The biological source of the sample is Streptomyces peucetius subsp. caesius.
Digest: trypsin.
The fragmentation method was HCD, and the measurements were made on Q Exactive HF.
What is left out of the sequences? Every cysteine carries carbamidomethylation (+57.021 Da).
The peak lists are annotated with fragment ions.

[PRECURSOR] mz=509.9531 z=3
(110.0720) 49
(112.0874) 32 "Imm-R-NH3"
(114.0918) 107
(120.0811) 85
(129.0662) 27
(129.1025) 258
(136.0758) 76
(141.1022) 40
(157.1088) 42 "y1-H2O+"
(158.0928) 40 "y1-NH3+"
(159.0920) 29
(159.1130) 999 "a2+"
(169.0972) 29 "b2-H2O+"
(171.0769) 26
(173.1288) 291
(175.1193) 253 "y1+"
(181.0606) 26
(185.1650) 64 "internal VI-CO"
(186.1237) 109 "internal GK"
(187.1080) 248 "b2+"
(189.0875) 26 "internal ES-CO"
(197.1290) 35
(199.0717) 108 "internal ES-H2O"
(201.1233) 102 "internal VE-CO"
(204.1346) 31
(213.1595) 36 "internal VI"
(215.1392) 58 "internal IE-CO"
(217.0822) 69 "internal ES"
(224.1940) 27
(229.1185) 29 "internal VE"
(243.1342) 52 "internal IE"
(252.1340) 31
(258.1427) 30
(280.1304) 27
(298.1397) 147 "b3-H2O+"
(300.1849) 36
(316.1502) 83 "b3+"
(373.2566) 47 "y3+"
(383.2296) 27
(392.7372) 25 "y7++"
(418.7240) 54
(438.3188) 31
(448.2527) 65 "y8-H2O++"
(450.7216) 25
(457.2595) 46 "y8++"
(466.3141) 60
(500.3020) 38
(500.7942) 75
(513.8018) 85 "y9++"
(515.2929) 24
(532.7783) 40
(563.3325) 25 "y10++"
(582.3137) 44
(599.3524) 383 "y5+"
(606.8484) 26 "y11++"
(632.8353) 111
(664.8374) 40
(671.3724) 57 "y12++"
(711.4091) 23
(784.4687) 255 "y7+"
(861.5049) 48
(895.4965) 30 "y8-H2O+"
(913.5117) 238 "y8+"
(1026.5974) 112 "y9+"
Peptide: SVESVIEGKPEVVR - near certain
Theoretical neutral mass: 1526.8304 Da | Precursor error: +4.6 ppm | Bond coverage: 9 of 13 | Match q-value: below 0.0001 | Precursor neutral mass: 1526.837 Da | Stretches of unproven order: S1-V2, G8-K9, P10-E11